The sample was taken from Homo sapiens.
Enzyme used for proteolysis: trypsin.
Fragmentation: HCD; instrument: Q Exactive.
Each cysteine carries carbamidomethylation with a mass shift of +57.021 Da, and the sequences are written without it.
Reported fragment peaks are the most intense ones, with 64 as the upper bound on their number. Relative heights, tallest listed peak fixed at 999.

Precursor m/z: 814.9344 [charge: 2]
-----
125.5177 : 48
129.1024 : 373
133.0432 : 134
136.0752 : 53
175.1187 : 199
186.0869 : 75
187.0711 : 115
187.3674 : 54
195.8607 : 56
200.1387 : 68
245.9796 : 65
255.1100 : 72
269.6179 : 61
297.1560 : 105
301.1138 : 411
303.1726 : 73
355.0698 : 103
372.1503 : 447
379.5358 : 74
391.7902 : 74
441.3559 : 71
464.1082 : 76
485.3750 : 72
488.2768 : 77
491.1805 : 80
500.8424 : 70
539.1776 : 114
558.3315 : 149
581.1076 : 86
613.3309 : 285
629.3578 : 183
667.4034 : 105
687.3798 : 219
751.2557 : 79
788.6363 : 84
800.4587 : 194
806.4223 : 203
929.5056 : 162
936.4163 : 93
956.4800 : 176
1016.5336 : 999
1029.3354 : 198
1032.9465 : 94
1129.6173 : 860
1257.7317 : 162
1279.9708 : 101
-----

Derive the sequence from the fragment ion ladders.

The neutral mass calculated from the precursor m/z 814.9344 and charge 2+ is 1627.854 Da.

y series, C-terminal residue first, counted from water plus a proton (19.018):
y1 175.1187: +156.1009 = R
y2 303.1726: +128.0539 = Q
y? 558.3315: +255.1589 = a gap that could be R + V
y? 687.3798: +129.0483 = E
y? 800.4587: +113.0789 = L/I
y? 929.5056: +129.0469 = E
y? 1016.5336: +87.0280 = S
y? 1129.6173: +113.0837 = L/I
y? 1257.7317: +128.1144 = K
Delta (MH+ - last y): 371.13 = an open gap

Stepping through the b ions from the N-terminus, beginning from a proton (1.007):
b? 187.0711: +186.0638 = a gap that could be W, or A + D, or E + G
b? 301.1138: +114.0427 = N
b? 372.1503: +71.0365 = A
b? 613.3309: +241.1806 = a gap that could be K + L/I

Together the steps give <gap 186.0638>NAKLSELE<gap 255.1589>QR, with each open stretch written as its mass. L stands for leucine or isoleucine, which have the same mass.

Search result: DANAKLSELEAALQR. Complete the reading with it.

Gap 186.0638 -> DA (186.064)
Gap 255.1589 -> AAL (255.158)
The whole peptide comes to 1627.853 Da, against 1627.854 measured.

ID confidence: 0.99
Annotated peaks:
y1	175.1187
int. AN	186.0869
b2	187.0711
int. AK	200.1387
b3	301.1138
y2	303.1726
b4	372.1503
y5	558.3315
b6	613.3309
y11(2+)	629.3578
y6	687.3798
y7	800.4587
precursor-NH3(2+)	806.4223
y8	929.5056
y9	1016.5336
y10	1129.6173
y11	1257.7317